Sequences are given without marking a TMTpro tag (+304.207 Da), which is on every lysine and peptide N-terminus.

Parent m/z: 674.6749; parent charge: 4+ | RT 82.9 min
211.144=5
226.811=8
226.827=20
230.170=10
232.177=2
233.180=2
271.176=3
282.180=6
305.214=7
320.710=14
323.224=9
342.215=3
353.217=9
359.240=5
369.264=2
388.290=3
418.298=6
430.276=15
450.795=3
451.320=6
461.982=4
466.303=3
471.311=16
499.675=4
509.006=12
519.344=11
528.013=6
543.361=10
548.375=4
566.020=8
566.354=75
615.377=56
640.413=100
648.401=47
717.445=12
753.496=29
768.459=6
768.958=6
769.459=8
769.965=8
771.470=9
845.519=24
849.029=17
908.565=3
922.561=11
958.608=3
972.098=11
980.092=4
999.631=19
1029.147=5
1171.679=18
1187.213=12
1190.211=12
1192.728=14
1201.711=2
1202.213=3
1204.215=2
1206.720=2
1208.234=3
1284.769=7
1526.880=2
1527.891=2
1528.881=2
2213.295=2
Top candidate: KKNQLGDFVLPIAAIR [very high]
Elemental formula: C106[13C]21H214N26[15N]6O30 | Monoisotopic mass: 2694.6730 Da | From protein: AMP nucleosidase (amn, Q6MNL5) | Residues: 100-115 | Taxon: Bdellovibrio bacteriovorus | Measured neutral mass: 2694.670 Da
Interpreted peaks: 640.413: y6 | 566.354: b7+++ | 615.377: b8+++ | 648.401: b9+++ | 753.496: y7 | 999.631: y9 | 1171.679: y11 | 849.029: b7++ | 471.311: b4+++ | 430.276: y4 | 320.710: y6++ | 509.006: b5+++ | 922.561: b8++ | 972.098: b9++ | 543.361: y5 | 353.217: int. PIAA | 305.214: intact tag | 1284.769: y12 | 282.180: int. PIA | 528.013: b6+++ | 211.144: int. LP | 359.240: y3 | 980.092: y15++ | 466.303: int. PIAAI | 342.215: y3-NH3 | 271.176: y2-NH3 | 369.264: b1++ | 1527.891: y14 iso1 | 1526.880: y14

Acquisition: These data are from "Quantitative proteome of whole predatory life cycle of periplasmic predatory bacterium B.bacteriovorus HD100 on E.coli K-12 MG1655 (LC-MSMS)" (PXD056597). The biological source of the sample is Bdellovibrio bacteriovorus HD100. The sample: strain: HD100 and K-12 MG1655; material: cell pellet; genotype: wild type; medium: Ca/HEPES buffer. Digested with trypsin. These spectra were measured on Orbitrap Fusion Lumos.